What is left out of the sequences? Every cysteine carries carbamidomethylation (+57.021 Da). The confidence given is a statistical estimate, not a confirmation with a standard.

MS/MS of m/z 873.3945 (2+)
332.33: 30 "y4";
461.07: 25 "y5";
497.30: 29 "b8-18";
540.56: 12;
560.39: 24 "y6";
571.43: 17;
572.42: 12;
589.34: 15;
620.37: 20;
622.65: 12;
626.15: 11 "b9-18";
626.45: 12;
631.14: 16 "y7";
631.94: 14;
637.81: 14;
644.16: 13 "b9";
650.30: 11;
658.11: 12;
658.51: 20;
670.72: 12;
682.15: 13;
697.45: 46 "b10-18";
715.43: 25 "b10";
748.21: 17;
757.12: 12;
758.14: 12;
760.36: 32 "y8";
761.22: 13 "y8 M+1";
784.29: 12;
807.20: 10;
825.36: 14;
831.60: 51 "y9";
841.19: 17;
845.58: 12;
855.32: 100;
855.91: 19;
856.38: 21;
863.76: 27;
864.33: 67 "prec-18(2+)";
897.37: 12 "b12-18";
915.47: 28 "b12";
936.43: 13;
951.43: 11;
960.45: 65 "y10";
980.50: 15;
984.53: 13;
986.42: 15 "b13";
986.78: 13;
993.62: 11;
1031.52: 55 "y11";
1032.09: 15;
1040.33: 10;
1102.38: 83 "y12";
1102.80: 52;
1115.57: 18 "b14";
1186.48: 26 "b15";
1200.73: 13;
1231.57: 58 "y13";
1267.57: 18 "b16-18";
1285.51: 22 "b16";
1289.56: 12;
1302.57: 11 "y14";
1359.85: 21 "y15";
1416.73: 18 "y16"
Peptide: ASGGGGGAEAAEAEAVEAGGK (0.99)
PTMs: none; Molecular formula: C69H112N22O31; Theoretical neutral mass: 1744.7864 Da; Precursor mass error: -6.8 ppm; Cleavages seen: 13 of 20; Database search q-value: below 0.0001; From protein: RNA helicase (AB1Y20_018312, A0AB34JNG2); Protein positions: 397-417; Taxon: Prymnesium parvum; Order taken from the database: A1-G5, A18-K21

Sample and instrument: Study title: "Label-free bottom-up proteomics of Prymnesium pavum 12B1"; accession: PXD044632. Sample: Prymnesium parvum. Sample details: strain: 12B1; material: lyophilized cell pellet; extract: tryptic peptides (urea/SDS lysate). Cleaved with trypsin. Mass spectrometer: Orbitrap Fusion. Fragmentation method: CID. Fragments were measured at unit resolution, so match them within 0.5 m/z.